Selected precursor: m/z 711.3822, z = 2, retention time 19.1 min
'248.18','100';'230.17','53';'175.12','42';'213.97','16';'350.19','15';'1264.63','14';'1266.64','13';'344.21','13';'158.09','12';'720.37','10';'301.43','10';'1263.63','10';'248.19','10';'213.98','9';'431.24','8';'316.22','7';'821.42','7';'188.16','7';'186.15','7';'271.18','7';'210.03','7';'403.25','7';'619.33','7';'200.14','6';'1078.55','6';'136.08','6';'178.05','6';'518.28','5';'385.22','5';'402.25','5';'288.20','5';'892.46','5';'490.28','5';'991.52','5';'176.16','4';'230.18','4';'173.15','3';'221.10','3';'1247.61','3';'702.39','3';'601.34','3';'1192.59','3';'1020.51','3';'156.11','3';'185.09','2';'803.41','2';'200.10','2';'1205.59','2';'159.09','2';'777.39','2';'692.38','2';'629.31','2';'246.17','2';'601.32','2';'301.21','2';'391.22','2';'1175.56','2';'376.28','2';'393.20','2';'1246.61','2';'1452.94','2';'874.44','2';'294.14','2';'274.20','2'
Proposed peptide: [TMT6plex]-NSSTTTAQNLR (confidence 0.99)
PTMs: a TMT 6/10/11-plex tag on the N-terminus | Chemical formula: C54[13C]4H101N18[15N]O22 | Mass error: +1.8 ppm | Intensity explained: 45% | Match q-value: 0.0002 | Order not fixed by the main ion series: none
Annotated peaks: 158.09 y1-NH3, 175.12 y1, 230.17 intact tag, 271.18 y2-NH3, 288.20 y2, 316.22 a1, 344.21 b1, 385.22 y3-NH3, 402.25 y3, 403.25 a2, 431.24 b2, 490.28 a3, 518.28 b3, 601.32 b4-H2O, 601.34 y5, 619.33 b4, 692.38 a5, 702.39 y6, 720.37 b5, 803.41 b6-H2O, 821.42 b6, 874.44 b7-H2O, 892.46 b7, 991.52 y9, 1020.51 b8, 1078.55 y10

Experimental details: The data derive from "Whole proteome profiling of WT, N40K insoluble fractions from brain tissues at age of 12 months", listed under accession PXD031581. Organism of origin: Mus musculus. Sample conditions: run type: fraction series; material: hippocampus; time: 12 months of age; extract: RIPA-insoluble fraction (8 M urea, 2% SDS); tmt mix: wild type and N40K transgenic; fraction: 25. The protease here was trypsin. The instrument in this experiment was Q Exactive HF; ions were fragmented by HCD.